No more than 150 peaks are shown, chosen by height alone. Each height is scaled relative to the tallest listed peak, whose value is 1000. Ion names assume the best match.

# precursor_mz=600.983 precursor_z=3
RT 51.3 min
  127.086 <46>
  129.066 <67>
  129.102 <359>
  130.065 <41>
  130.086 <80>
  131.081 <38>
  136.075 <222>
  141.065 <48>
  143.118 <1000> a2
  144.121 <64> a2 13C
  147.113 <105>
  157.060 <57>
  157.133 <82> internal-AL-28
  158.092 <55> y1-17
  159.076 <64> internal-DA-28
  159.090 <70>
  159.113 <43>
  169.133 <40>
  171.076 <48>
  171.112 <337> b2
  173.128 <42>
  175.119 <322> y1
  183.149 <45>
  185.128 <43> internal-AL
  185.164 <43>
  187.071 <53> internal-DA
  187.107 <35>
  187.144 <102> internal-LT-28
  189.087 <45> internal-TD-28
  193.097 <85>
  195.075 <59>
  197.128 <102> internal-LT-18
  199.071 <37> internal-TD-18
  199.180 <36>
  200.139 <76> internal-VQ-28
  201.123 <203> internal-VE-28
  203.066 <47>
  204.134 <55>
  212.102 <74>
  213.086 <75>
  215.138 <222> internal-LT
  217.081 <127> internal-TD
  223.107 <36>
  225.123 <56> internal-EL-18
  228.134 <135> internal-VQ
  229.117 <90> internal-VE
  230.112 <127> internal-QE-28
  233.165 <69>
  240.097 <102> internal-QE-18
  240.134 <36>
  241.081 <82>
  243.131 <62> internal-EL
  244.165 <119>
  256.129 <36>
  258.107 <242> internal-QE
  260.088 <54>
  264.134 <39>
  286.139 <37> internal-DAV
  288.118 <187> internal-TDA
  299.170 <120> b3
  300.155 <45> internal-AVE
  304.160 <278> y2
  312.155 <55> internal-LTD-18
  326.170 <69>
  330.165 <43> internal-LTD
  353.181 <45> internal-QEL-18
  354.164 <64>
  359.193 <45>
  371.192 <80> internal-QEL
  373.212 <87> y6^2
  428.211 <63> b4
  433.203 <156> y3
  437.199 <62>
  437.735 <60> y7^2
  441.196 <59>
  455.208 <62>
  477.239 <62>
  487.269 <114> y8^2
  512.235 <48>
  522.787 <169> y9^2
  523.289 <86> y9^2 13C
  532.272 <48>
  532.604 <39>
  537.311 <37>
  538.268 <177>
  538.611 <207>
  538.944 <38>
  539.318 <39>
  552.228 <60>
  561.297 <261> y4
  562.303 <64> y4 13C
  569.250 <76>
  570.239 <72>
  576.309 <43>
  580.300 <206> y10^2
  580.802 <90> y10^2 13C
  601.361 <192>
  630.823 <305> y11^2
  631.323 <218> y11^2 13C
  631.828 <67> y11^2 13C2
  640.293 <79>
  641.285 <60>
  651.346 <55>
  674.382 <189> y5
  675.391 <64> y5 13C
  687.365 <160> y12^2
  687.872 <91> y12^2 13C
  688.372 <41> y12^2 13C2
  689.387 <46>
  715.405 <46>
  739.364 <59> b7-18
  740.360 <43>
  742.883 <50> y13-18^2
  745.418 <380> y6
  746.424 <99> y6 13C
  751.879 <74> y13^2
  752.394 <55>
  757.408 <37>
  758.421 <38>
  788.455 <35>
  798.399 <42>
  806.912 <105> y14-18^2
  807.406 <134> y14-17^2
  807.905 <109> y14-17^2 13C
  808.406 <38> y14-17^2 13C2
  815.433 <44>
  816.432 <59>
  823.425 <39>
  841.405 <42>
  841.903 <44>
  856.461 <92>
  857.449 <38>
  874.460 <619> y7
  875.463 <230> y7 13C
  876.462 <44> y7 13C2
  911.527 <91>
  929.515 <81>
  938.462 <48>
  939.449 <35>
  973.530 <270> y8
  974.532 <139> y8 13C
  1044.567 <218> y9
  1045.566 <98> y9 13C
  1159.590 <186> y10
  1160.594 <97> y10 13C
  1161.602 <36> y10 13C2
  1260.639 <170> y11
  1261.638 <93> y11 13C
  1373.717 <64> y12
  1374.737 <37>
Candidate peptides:
#1 AVQELTDAVEALKEER | 99%
PTMs: none; Formula: C76H129N21O29; Organism: Phaeodactylum tricornutum; Observed mass: 1799.927 Da; Order not fixed by the main ion series: A1-V2

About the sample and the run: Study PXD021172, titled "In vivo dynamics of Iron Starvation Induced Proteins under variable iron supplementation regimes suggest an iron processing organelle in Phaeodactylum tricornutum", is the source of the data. This sample is of Phaeodactylum tricornutum origin. Sample details: material: cells. The proteins were cleaved with trypsin. Instrument = Q Exactive Plus.